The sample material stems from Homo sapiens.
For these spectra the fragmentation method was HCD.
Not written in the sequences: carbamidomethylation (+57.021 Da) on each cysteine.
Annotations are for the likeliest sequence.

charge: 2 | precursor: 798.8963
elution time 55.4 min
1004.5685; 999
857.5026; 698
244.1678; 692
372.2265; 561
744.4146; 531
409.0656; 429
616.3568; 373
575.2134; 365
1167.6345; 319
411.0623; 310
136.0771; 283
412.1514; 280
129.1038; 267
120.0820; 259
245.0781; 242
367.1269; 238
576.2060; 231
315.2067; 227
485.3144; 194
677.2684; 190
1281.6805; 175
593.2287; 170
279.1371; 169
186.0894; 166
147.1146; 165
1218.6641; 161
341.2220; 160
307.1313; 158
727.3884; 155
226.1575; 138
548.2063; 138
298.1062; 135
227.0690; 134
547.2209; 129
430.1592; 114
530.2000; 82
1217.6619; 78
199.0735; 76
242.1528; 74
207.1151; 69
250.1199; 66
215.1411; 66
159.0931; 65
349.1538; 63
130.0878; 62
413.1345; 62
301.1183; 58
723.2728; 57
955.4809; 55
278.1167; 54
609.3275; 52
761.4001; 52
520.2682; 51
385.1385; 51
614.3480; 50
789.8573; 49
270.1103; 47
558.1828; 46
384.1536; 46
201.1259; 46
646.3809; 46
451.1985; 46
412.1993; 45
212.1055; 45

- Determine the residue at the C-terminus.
  It is lysine (K).

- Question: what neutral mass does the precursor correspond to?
  1595.778 Da, obtained as 2 × (m/z − 1.00728).

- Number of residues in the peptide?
  Peptide length = 14 residues.

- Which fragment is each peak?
  147.1146 -> y1 +K; 244.1678 -> y2 +P; 315.2067 -> y3 +A; 372.2265 -> y4 +G; 485.3144 -> y5 +I; 616.3568 -> y6 +M; 744.4146 -> y7 +Q; 857.5026 -> y8 +L; 1004.5685 -> y9 +F; 1167.6345 -> y10 +Y; 1281.6805 -> y11 +N; 245.0781 -> b2 +ED; 430.1592 -> b4 +AN; 593.2287 -> b5 +Y; 129.1038 -> y1-18; 130.0878 -> y1-17; 226.1575 -> y2-18; 727.3884 -> y7-17; 227.0690 -> b2-18; 298.1062 -> b3-18; 412.1514 -> b4-18; 413.1345 -> b4-17; 575.2134 -> b5-18; 576.2060 -> b5-17; 723.2728 -> b6-17; 186.0894 -> internal AN; 242.1528 -> internal LQ; 250.1199 -> internal NY-28; 278.1167 -> internal NY; 301.1183 -> internal DAN; 349.1538 -> internal ANY; 520.2682 -> internal FLQM; 120.0820 -> immonium F; 136.0771 -> immonium Y

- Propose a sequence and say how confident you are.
  EDANYFLQMIGAPK (firm, 99%)

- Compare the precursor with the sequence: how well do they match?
  Calculated m/z 798.8900 implies an error of +7.9 ppm.

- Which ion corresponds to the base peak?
  The ion y9 gives the peak at m/z 1004.5685; it corresponds to the last 9 residues (FLQMIGAPK), charge 1+.

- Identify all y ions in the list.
  y1, y2, y3, y4, y5, y6, y7, y8, y9, y10 and y11.

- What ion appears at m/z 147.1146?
  m/z 147.1146 represents y1, namely the last residue (K), charge 1+.